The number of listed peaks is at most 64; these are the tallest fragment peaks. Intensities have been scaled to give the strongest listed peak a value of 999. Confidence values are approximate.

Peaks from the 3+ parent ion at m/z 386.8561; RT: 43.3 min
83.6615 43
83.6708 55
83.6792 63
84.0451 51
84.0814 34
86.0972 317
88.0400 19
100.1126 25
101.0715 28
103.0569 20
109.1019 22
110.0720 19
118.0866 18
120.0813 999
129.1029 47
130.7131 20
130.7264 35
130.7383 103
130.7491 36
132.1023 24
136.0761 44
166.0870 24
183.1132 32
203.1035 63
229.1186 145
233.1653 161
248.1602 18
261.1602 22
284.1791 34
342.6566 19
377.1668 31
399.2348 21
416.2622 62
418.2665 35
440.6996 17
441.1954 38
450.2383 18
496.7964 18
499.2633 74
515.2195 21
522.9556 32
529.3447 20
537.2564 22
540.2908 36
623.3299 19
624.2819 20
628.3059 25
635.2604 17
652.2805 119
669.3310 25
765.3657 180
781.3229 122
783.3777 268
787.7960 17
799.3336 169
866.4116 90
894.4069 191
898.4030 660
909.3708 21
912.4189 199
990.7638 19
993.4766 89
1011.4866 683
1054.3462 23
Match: FLDNERHEV [near certain]
PTMs: none
Calculated monoisotopic mass: 1157.5465 Da
Matched intensity: 64%
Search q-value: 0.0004
Protein: Serine/threonine-protein kinase N1 (PKN1, Q16512)
Protein's organism: Homo sapiens
Observed mass: 1157.546 Da
Peak identities: 84.0451 imm. E-H2O | 86.0972 imm. L/I | 88.0400 imm. D | 110.0720 imm. H | 118.0866 y1 | 120.0813 imm. F | 229.1186 y2-H2O | 233.1653 a2 | 261.1602 b2 | 440.6996 y7-H2O++ | 441.1954 y7-NH3++ | 515.2195 int DNER | 537.2564 int NERH | 540.2908 y4 | 669.3310 y5 | 765.3657 y6-H2O | 783.3777 y6 | 898.4030 y7 | 993.4766 y8-H2O | 1011.4866 y8

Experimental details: Species of origin: Homo sapiens. Recorded for this sample: material: xenograft tumor from NSG mouse; clinical group: acute myeloid leukemia; extract: MHC class I peptides. Digestion: none; peptides measured without protease treatment. Measurements were performed with Q Exactive HF as the instrument.